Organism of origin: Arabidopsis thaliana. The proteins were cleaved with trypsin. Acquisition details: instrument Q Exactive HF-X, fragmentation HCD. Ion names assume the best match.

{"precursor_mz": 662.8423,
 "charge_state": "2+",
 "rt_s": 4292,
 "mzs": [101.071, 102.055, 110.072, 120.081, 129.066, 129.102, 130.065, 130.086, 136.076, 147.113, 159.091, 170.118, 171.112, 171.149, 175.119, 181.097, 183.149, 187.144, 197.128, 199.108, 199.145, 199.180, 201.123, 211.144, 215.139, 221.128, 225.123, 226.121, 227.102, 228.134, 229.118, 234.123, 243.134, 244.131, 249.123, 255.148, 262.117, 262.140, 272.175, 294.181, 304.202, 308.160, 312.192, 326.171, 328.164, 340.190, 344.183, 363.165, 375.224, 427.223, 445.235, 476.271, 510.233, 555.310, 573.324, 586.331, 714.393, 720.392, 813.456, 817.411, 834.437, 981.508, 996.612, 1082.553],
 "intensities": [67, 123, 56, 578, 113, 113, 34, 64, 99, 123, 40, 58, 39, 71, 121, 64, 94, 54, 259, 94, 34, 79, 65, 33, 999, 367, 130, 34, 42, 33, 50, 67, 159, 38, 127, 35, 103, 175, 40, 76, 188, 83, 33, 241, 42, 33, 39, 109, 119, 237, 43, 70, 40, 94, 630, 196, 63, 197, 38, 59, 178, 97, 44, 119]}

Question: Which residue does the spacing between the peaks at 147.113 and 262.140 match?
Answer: Between the peaks lies a gap of 115.027, matching aspartate (D), for which the residue mass is 115.027.

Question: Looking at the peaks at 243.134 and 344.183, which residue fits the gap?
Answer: Peak-to-peak difference 101.049; matches threonine (T), residue mass 101.048.

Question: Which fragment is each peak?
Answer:
  102.055 a1
  120.081 F immonium
  129.102 y1-H2O
  130.086 y1-NH3
  147.113 y1
  171.112 PT-CO internal
  181.097 PT-H2O internal
  199.108 PT internal
  201.123 ID-CO internal
  215.139 a2
  221.128 TF-CO internal
  225.123 b2-H2O
  229.118 ID internal
  234.123 FN-CO internal
  243.134 b2
  244.131 y2-H2O
  249.123 TF internal
  262.117 FN internal
  262.140 y2
  294.181 PTI-H2O internal
  312.192 PTI internal
  326.171 b3-H2O
  344.183 b3
  363.165 TFN internal
  375.224 y3
  476.271 y4
  510.233 TFNF internal
  555.310 y5-H2O
  573.324 y5
  720.392 y6
  817.411 y7-NH3
  834.437 y7
  981.508 y8
  1082.553 y9

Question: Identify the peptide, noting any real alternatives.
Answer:
1. EITFNFPTIDK	0.99

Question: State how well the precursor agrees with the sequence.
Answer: The calculated value is m/z 662.8428, and the resulting error is -0.8 ppm.